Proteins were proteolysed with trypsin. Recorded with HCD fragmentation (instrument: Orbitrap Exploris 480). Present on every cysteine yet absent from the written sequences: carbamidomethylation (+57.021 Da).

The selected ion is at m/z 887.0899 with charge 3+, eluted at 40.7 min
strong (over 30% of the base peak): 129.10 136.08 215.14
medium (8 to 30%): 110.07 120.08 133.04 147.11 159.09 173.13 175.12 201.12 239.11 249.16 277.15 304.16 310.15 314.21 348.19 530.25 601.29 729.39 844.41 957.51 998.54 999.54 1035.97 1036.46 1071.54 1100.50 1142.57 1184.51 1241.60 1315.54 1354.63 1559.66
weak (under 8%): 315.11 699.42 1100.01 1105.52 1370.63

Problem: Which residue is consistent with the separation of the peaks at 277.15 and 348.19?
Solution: The gap comes to 71.04. The residue that fits is alanine (A), residue mass 71.04.

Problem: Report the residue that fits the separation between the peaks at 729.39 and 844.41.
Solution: Measured gap 115.02 versus residue mass 115.03: a match to aspartate (D).

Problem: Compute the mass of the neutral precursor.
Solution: Neutral mass = 3 × (m/z − 1.00728) = 2658.248 Da.

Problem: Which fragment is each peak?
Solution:
175.12 y1
304.16 y2
530.25 y4
601.29 y5
729.39 y6
844.41 y7
957.51 y8
1071.54 y9
1142.57 y10
1035.97 y18 2+
1100.01 y19 2+
277.15 b2
348.19 b3
1354.63 b12
1105.52 b20-NH3 2+
249.16 a2
120.08 imm F
136.08 imm Y

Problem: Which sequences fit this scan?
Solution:
#1 YLALKGDAEFMDYANIDKAPEER | 90%

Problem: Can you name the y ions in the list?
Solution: y1, y2, y4, y5, y6, y7, y8, y9, y10, y18 and y19.

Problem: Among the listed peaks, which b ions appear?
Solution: b2, b3 and b12.